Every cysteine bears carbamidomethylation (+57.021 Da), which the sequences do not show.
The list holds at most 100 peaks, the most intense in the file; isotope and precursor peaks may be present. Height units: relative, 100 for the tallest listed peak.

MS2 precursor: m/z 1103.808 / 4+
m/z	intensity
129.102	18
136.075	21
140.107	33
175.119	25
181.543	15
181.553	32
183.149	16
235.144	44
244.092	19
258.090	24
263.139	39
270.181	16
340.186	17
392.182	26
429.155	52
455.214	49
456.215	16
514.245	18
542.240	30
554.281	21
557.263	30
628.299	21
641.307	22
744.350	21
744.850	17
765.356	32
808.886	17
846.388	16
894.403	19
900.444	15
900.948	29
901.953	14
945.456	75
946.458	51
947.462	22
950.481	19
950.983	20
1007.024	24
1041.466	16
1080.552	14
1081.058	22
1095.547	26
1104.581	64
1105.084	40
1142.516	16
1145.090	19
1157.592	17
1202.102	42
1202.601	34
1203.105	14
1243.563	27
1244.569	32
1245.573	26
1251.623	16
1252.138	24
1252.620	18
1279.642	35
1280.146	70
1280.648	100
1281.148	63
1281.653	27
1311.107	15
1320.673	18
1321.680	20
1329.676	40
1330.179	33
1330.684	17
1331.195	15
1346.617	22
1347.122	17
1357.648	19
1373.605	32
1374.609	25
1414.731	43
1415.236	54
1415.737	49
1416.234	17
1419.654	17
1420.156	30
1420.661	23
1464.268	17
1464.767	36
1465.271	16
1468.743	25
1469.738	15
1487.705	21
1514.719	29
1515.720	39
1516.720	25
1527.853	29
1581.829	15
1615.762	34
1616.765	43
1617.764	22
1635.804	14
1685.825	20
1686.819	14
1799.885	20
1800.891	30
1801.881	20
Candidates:
1. YVEPIEDVPCGNIVGLVGVDQFLVK[Propionyl]TGTITTFEHAHNMR - 0.90
PTMs: propionylation on K25 | Formula: C197H307N51O60S2 | Explained intensity: 51% | Cleavages seen: 17 of 38 | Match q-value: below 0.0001 | Taxon: Homo sapiens | Observed mass: 4411.203 Da | Stretches of unproven order: Y1-V2, P4-D7, P9-N12, I13-V17, G18-V24, G27-I29, H36-M38
Fragment ions:
136.075  Imm-Y
175.119  y1
235.144  a2
263.139  b2
270.181  int. IVG
340.186  int. EPI
392.182  b3
429.155  int. PCGN
455.214  int. PIED
456.215  int. PIED+i
542.240  int. PCGNI
554.281  int. PIEDV
557.263  y4
628.299  y5
641.307  int. PCGNIV
765.356  y6
846.388  b7
894.403  y7
900.444  y15^2
900.948  y15^2+i
945.456  b8
946.458  b8+i
947.462  b8+2i
1041.466  y8
1142.516  y9
1243.563  y10
1244.569  y10+i
1245.573  y10+2i
1279.642  y22^2
1280.146  y22^2+i
1280.648  y22^2+2i
1281.148  y22^2+3i
1320.673  y23-NH3^2
1373.605  b12
1374.609  b12+i
1514.719  y13
1515.720  y13+i
1516.720  y13+2i
1615.762  y14
1616.765  y14+i
1617.764  y14+2i
1799.885  y15
1800.891  y15+i
1801.881  y15+2i

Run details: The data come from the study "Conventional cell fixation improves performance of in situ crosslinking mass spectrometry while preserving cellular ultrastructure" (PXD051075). The study covers Escherichia coli and Homo sapiens. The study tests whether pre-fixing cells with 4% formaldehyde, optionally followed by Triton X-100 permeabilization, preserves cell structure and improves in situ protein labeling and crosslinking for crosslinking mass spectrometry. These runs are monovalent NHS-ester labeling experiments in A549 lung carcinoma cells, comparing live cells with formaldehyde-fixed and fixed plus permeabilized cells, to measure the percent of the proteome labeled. Recorded for this sample: strain: A549; material: cells; treatment: 4% formaldehyde fixation; dose: 1 mM labeling reagent; time: 30 min labeling; medium: Ham's F-12K with 10% FBS. The digestion used trypsin. Instrument: Orbitrap Eclipse, HCD.